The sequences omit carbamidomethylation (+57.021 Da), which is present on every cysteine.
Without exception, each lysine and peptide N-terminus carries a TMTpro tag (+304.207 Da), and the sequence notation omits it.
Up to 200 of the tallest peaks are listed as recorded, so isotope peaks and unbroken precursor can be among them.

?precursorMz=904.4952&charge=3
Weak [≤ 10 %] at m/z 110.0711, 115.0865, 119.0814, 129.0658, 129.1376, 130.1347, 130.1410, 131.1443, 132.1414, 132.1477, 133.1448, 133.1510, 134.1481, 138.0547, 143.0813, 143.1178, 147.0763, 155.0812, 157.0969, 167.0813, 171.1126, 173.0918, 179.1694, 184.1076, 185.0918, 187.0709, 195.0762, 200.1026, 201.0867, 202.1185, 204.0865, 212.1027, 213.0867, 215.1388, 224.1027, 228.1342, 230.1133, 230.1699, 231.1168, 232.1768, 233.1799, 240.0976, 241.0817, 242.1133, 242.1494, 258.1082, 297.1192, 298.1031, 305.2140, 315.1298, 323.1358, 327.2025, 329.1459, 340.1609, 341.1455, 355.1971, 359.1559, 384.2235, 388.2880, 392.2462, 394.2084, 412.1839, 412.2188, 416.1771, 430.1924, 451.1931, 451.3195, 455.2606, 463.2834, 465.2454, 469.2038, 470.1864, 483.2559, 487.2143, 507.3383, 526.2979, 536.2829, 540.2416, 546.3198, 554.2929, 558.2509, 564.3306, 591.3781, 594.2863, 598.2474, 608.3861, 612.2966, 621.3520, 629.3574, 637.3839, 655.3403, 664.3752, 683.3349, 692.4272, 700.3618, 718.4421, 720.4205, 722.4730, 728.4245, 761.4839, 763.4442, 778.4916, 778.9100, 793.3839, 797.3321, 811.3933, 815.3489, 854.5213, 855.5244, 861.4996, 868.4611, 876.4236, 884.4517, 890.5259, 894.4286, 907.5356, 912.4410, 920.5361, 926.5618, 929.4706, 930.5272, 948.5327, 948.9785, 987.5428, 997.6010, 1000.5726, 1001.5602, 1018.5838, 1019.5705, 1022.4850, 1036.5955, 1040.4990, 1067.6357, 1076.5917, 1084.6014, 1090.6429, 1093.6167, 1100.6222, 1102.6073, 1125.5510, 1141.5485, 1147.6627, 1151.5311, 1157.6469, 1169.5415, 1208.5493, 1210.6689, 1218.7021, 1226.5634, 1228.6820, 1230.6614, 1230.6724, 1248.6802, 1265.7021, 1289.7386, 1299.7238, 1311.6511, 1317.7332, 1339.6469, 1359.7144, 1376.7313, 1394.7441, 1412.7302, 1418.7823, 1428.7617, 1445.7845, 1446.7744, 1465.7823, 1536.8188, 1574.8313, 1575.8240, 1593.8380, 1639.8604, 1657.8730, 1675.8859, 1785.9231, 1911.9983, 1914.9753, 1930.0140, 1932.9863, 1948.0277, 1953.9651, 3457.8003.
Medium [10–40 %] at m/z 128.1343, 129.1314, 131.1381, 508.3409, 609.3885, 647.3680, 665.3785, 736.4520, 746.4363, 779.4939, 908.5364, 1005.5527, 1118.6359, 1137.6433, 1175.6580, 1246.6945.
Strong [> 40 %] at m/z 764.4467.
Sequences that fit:
#1 SATTVPSGLGAAEQTQEGLTGK	0.99
PTMs: only the fixed ones; Chemical formula: C103[13C]14H197N27[15N]4O41; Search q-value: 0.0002; Protein match: RCG25274, isoform CRA_a (Bsn, A6I338); Position in protein: 325-346; Organism: Rattus norvegicus; Measured neutral mass: 2710.464 Da
Peaks accounted for: 764.4467 = b5, 609.3885 = y3, 779.4939 = y5, 508.3409 = y2, 665.3785 = b4, 746.4363 = b5-H2O, 908.5364 = y6, 1118.6359 = b9, 1246.6945 = b11, 1175.6580 = b10, 131.1381 = reporter, 1137.6433 = y8, 128.1343 = reporter, 647.3680 = b4-H2O, 1005.5527 = b8, 129.1314 = reporter, 736.4520 = a5, 130.1410 = reporter, 132.1414 = reporter, 132.1477 = reporter, 133.1448 = reporter, 130.1347 = reporter, 134.1481 = reporter, 133.1510 = reporter, 129.1376 = reporter, 451.3195 = y1, 722.4730 = y4, 131.1443 = reporter, 1036.5955 = y7, 483.2559 = int(PSGLGA), 1317.7332 = b12, 1446.7744 = b13, 412.2188 = int(PSGLG), 564.3306 = b3, 948.5327 = b7, 1019.5705 = y7-NH3, 230.1133 = int(QT), 890.5259 = y6-H2O, 224.1027 = int(PSG-H2O), 1265.7021 = y9, 258.1082 = int(EQ), 987.5428 = b8-H2O, 463.2834 = b2, 1394.7441 = y10, 392.2462 = b1, 1675.8859 = b15, 341.1455 = int(EQT-H2O), 329.1459 = int(AEQ), 242.1133 = int(PSG), 1574.8313 = b14, 1248.6802 = y9-NH3, 761.4839 = y5-H2O, 1018.5838 = y7-H2O, 359.1559 = int(EQT), 355.1971 = int(PSGL), 305.2140 = tag ion, 201.0867 = int(AE), 212.1027 = int(QT-H2O), 1090.6429 = a9, 240.0976 = int(EQ-H2O), 1465.7823 = y11, 1948.0277 = y17, 1228.6820 = b11-H2O, 1376.7313 = y10-H2O, 1657.8730 = b15-H2O, 1428.7617 = b13-H2O, 315.1298 = int(QEG), 1299.7238 = b12-H2O, 591.3781 = y3-H2O, 1932.9863 = b17, 1157.6469 = b10-H2O, 1218.7021 = a11, 861.4996 = b6, 185.0918 = int(PS), 637.3839 = a4, 1100.6222 = b9-H2O, 129.0658 = int(GA), 1593.8380 = y13, 430.1924 = int(AEQT), 1930.0140 = y17-H2O, 546.3198 = b3-H2O, 416.1771 = int(TQEG), 200.1026 = int(GAA), 487.2143 = int(EQTQ), 297.1192 = int(QEG-H2O), 1914.9753 = b17-H2O, 930.5272 = b7-H2O, 167.0813 = int(PS-H2O), 173.0918 = int(AT), 143.1178 = int(GL-CO), 920.5361 = a7, 1418.7823 = a13, 1147.6627 = a10, 1289.7386 = a12, 228.1342 = int(GLG), 1536.8188 = y12, 143.0813 = int(AA), 202.1185 = int(QT-CO), 155.0812 = int(AT-H2O), 157.0969 = int(PS-CO), 1785.9231 = b16-H2O, 115.0865 = int(AA-CO), 187.0709 = int(EG), 215.1388 = int(LT), 1575.8240 = b14 13C, 171.1126 = int(GL), 242.1494 = int(LGA), 231.1168 = int(QT) 13C

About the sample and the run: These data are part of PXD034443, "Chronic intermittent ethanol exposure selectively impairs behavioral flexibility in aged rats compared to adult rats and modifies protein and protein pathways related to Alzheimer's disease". The biological source of the sample is Rattus norvegicus. Sample details: material: hippocampus; time: aged (70 weeks old at start); tmt mix: ethanol gavage and water gavage rats; fraction: 23. The enzyme used for digestion was trypsin. Instrument for these spectra: Q Exactive HF.